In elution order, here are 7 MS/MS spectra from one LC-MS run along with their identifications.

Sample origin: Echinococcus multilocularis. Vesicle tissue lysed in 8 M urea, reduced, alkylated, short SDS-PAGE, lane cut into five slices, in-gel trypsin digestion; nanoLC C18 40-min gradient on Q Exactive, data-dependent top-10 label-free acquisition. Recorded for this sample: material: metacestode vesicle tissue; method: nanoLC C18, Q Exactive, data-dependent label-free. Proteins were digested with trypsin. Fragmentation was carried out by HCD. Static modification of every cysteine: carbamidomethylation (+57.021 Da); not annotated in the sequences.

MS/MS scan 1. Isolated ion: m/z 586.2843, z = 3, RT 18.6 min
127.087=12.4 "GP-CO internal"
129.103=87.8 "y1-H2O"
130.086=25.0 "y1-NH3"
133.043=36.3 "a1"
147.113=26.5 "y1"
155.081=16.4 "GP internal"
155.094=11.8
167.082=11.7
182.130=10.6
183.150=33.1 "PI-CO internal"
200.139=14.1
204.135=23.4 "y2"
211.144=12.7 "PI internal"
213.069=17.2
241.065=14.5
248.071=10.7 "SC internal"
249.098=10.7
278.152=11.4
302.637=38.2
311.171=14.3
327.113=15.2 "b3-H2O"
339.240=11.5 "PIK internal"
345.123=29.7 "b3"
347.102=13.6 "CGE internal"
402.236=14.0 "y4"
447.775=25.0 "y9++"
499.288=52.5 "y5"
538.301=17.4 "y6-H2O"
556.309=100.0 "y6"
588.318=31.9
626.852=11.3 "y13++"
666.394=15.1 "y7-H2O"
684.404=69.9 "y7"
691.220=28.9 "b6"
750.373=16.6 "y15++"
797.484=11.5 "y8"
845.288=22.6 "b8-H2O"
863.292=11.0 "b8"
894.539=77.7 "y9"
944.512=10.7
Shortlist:
- CPSCGEATPIKGPPTGK (prob. 0.99)
Mods: only the fixed ones; Monoisotopic mass: 1755.8284 Da; Residues the ladder does not order: C1-P2, G5-E6, A7-T8, P14-T15

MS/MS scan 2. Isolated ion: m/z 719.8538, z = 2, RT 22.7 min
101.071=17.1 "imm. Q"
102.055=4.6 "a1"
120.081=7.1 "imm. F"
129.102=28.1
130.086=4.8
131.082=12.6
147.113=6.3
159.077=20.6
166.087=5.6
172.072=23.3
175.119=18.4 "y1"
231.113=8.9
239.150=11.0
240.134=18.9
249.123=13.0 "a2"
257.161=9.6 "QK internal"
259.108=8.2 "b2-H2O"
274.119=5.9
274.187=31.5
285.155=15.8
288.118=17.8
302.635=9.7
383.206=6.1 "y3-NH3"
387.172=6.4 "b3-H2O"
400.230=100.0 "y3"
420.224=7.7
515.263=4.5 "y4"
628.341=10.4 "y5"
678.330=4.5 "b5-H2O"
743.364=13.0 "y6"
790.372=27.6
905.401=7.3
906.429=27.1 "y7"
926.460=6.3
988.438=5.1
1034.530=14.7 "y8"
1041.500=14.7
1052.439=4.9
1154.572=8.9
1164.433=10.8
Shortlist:
- EFQKYDLDPQR (prob. 0.99)
Mods: none; Monoisotopic mass: 1437.6888 Da; Residues the ladder does not order: E1-Q3, P9-Q10
Further peaks fit a co-eluting peptide: SAEVM(ox)DPSADWSK/2 at m/z 719.81, with y1 147.113, b2 159.077, b3 288.118, y3 420.224, y7 790.372, y8 905.401, y9 1052.439

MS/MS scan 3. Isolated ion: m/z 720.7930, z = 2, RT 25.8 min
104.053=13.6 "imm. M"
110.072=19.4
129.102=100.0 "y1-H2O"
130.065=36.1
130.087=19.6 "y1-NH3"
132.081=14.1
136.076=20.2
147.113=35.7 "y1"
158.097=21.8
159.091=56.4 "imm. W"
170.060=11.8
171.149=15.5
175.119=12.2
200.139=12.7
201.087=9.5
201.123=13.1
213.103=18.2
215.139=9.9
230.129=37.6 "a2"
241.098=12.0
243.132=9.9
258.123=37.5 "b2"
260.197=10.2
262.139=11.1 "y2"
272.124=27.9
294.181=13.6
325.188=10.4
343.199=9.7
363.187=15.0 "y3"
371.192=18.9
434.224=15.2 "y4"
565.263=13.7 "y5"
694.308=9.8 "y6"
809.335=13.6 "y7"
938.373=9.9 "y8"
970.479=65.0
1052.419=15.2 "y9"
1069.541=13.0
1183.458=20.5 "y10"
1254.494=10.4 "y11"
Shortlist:
- WAMNEDEMATDK (prob. 0.99)
Mods: none; Monoisotopic mass: 1439.5697 Da; Residues the ladder does not order: none

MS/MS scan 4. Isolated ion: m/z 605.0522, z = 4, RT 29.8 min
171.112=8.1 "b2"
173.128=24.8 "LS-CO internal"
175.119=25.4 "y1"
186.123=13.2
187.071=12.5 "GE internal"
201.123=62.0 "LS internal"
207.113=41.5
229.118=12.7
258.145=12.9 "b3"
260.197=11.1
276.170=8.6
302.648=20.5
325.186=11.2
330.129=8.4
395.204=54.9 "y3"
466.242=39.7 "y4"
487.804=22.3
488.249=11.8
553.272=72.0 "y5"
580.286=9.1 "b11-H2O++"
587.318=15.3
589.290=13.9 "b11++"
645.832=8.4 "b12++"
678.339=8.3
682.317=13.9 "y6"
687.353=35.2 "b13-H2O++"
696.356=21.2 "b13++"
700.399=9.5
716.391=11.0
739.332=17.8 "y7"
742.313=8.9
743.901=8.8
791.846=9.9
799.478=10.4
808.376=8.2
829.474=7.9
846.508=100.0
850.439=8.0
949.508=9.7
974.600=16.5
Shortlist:
- GLSPHFQVSHSLTLSSGESAGYR (prob. 0.99)
Mods: none; Monoisotopic mass: 2416.1771 Da; Residues the ladder does not order: G1-L2, P4-S11, L14-S16, G21-Y22

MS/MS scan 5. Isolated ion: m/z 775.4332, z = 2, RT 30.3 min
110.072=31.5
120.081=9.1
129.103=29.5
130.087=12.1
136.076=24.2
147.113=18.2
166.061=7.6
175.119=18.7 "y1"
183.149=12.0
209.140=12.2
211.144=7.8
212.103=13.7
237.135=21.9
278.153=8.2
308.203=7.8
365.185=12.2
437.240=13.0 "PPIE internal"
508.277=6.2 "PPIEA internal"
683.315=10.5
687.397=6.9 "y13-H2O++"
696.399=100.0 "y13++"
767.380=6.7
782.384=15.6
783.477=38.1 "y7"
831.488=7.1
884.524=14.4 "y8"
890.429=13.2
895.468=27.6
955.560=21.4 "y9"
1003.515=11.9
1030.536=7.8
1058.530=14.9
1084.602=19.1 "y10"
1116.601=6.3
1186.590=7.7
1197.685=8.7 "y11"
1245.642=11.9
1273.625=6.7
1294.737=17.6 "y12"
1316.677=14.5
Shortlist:
- SAPPIEATPTPVTLR (prob. 0.99)
Mods: none; Monoisotopic mass: 1548.8512 Da; Residues the ladder does not order: S1-A2, P9-L14

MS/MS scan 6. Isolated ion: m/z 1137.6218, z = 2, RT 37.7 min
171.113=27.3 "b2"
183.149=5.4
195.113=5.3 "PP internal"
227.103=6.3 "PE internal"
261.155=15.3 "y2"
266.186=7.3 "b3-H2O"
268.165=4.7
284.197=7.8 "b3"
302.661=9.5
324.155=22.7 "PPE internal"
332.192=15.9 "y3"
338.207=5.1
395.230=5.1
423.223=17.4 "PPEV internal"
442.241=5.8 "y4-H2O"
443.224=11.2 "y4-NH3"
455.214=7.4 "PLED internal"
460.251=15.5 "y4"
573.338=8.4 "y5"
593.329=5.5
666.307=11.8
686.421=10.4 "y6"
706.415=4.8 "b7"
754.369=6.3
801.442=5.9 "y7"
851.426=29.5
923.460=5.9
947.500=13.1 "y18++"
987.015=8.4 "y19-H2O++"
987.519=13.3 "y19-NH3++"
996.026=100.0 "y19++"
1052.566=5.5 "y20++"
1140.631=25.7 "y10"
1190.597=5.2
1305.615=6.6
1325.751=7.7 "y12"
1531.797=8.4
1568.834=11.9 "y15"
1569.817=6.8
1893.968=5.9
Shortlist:
- AVLPPEVGGEGKPLEDLIQANK (prob. 0.99)
Mods: none; Monoisotopic mass: 2273.2267 Da; Residues the ladder does not order: A1-V2, P5-V7, G8-E10, G11-K12, P13-E15, N21-K22

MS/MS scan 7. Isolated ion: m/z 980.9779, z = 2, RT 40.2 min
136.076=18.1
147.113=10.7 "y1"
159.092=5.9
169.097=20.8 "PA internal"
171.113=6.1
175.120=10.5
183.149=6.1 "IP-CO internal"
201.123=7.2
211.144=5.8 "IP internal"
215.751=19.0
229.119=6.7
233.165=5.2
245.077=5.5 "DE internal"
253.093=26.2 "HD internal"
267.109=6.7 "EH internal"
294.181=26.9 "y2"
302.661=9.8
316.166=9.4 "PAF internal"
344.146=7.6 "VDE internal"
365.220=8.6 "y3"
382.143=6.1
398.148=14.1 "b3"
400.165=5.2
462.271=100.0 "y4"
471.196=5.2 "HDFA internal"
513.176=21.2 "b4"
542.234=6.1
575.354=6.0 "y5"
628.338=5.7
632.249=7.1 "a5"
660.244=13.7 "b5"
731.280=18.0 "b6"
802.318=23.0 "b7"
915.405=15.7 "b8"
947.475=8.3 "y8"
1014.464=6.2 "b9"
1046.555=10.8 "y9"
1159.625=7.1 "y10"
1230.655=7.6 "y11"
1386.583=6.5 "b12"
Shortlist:
- MEHDFAAIVDEQIPAFK (prob. 0.99)
Mods: none; Monoisotopic mass: 1959.9400 Da; Residues the ladder does not order: M1-H3, D10-Q12